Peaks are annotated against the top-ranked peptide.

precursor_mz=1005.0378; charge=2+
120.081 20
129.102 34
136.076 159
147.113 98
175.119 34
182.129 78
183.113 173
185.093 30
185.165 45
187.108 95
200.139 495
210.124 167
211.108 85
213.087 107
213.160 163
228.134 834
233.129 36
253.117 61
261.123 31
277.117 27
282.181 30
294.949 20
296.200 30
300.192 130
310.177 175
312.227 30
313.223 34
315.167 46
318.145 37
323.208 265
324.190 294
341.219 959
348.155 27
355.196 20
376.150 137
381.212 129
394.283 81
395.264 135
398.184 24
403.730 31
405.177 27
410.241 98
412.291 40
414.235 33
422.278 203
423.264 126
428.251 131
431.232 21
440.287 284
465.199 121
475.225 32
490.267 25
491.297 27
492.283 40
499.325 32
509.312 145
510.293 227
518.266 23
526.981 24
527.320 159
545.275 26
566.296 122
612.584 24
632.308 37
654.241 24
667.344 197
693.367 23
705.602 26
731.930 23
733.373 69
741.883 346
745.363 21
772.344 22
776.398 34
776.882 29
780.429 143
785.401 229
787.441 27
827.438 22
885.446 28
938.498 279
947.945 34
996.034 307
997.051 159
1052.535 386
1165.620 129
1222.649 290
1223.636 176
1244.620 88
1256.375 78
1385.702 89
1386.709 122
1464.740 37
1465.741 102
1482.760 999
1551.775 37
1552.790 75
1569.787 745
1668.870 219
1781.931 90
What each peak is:
ion	m/z
y1 +K	147.113
y2 +Y	310.177
y3 +A	381.212
y5 +GQ	566.296
y6 +T	667.344
y7 +L	780.429
y9 +GT	938.498
y10 +N	1052.535
y11 +L	1165.620
y12 +G	1222.649
y13 +Y	1385.702
y13²⁺	693.367
y14 +P	1482.760
y14²⁺	741.883
y15 +S	1569.787
y15²⁺	785.401
y16 +V	1668.870
y17 +L	1781.931
b2 +QV	228.134
b3 +L	341.219
b4 +V	440.287
b5 +S	527.320
b7 +PY	787.441
y1-H2O	129.102
y10-NH3²⁺	518.266
y14-H2O	1464.740
y14-NH3	1465.741
y14-NH3²⁺	733.373
y15-H2O	1551.775
y15-NH3	1552.790
y15-H2O²⁺	776.398
y15-NH3²⁺	776.882
b2-H2O	210.124
b2-NH3	211.108
b3-H2O	323.208
b3-NH3	324.190
b4-H2O	422.278
b4-NH3	423.264
b5-H2O	509.312
b5-NH3	510.293
b8-NH3	827.438
a2	200.139
a3	313.223
a4	412.291
a5	499.325
prec-H2O²⁺	996.034
int. SP	185.093
int. VL-CO	185.165
int. VS	187.108
int. VL	213.160
int. PY-CO	233.129
int. PY	261.123
int. LVS-H2O	282.181
int. LVS	300.192
int. VLV	312.227
int. PYG	318.145
int. SPY	348.155
int. SPYG	405.177
int. PYGL	431.232
int. PYGLN	545.275
imm. Y	136.076
y13 iso1	1386.709
ID: QVLVSPYGLNGTLTGQAYK
How sure: almost certain
Runners-up: n/a
Modifications: none
Chemical formula: C91H145N23O28
Precursor error: -0.9 ppm
Intensity explained: 83%
Backbone bonds with an ion: 15 of 18
From protein: Mediator of RNA polymerase II transcription subunit 13-like (MED13L, Q71F56)
Location: 208-226
Protein's organism: Homo sapiens
Order not fixed by the main ion series: Q1-V2, G11-T12, G15-Q16

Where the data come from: The sample under study is from Homo sapiens. Fragmentation | HCD.